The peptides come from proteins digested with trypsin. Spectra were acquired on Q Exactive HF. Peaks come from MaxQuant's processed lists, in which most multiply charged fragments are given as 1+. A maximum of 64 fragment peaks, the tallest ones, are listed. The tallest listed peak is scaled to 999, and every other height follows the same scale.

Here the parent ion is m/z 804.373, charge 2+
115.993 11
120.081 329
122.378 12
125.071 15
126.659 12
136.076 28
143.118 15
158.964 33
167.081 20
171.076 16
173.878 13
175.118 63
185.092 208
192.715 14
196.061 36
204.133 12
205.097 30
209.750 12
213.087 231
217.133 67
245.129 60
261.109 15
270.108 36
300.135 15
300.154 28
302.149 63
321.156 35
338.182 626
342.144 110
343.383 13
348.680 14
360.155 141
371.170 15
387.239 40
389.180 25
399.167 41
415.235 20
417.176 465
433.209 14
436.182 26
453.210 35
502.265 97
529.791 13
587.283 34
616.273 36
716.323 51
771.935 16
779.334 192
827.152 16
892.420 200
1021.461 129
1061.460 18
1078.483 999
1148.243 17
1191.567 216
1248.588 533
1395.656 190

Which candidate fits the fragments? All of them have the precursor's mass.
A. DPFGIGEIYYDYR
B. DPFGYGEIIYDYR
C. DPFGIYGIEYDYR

Choice A, DPFGIGEIYYDYR. Matches (b and y ions) = 16 for A, 10 for B and 11 for C.

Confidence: almost certain
Fragment annotation:
175.12 → y(1)
338.18 → y(2)
453.21 → y(3)
616.27 → y(4)
779.33 → y(5)
892.42 → y(6)
1021.46 → y(7)
1078.48 → y(8)
1191.57 → y(9)
1248.59 → y(10)
1395.66 → y(11)
213.09 → b(2)
360.16 → b(3)
417.18 → b(4)
587.28 → b(6)
716.32 → b(7)
321.16 → y(2)-17
436.18 → y(3)-17
1061.46 → y(8)-17
342.14 → b(3)-18
399.17 → b(4)-18
185.09 → a(2)
389.18 → a(4)
205.10 → FG internal
217.13 → PF-28 internal
245.13 → PF internal
300.15 → IGE internal
302.15 → PFG internal
415.24 → PFGI internal
120.08 → imm F
136.08 → imm Y